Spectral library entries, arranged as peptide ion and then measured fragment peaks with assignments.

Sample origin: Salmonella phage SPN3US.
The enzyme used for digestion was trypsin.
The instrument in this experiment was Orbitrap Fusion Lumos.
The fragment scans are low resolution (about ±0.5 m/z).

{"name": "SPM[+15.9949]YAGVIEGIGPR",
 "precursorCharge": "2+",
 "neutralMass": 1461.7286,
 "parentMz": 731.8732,
 "masses": [110.18,113.12,120.04,129.08,130.13,136.13,143.06,147.16,157.05,161.04,171.09,172.14,175.10,181.03,183.15,185.15,197.12,199.14,201.14,206.17,214.09,215.13,242.09,245.11,250.12,268.20,270.16,272.18,283.06,299.18,304.13,311.08,312.19,313.27,314.24,317.12,329.18,332.15,341.11,382.15,402.23,408.17,431.19,467.11,495.25,499.24,502.20,566.31,628.35,741.38,809.34,840.51,897.48,898.46,937.34,938.31,968.52,1047.45,1051.37,1122.43,1131.55,1146.52,1214.61,1264.51],
 "heights": [11,9,11,18,9,14,15,9,34,13,42,8,26,12,9,20,8,38,9,12,17,9,14,27,10,19,27,12,15,8,36,11,14,21,16,15,16,18,9,10,8,9,8,16,11,31,9,12,21,41,11,18,100,13,11,25,66,14,19,13,51,9,13,16],
 "ann": ["","","","","","immonium Y","","","a2+","","","","y1+","","","b2+","","","","","","","","","","","","y2+","","","a3+","y3-H2O+","y3-NH3+","","","","y3+","b3+","","","","","","a4+","b4+","y5+","","b5+ or y11++","y6+","y7+","","y8+","y9+","y9+ iso1","","","y10+","","","","y11+","","",""]}
Estimated probability: 0.99

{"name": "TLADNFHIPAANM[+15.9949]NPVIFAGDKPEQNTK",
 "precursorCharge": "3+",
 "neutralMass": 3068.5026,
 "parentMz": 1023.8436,
 "masses": [120.17,129.04,136.11,147.12,169.08,175.23,185.14,187.14,197.16,201.20,215.15,228.09,237.17,245.08,249.10,258.02,262.23,277.11,286.20,310.16,329.12,348.15,354.23,355.18,362.21,391.24,414.23,437.15,442.21,468.73,472.24,473.23,486.22,490.20,501.11,504.39,555.26,560.24,570.29,588.19,605.37,607.33,615.21,616.28,617.50,645.31,662.19,673.22,698.40,716.27,718.29,764.46,771.37,772.48,781.26,799.29,844.35,884.51,912.38,991.77,1014.62,1016.41,1087.47,1234.48],
 "heights": [25,49,25,28,58,36,23,72,39,27,33,24,27,23,42,47,24,46,29,25,59,43,25,27,26,22,35,21,26,21,21,22,22,25,23,28,24,46,23,43,35,24,31,22,22,28,24,28,37,100,35,24,35,23,28,54,50,25,85,25,29,63,33,37],
 "ann": ["","y1-H2O+","","y1+","","","","a2+","","b4++","b2+","","","","","a3+","","","b3+","y5++","","","","","y3+","","","","","","y4-H2O+","y4-NH3+","","y4+","","","","","","","","","","","","b6-NH3+","b6+","","","y6+","","","","","b7-H2O+","b7+","y7+","","b8+","","","y9+","y10+","y11+"]}
Estimated probability: 0.99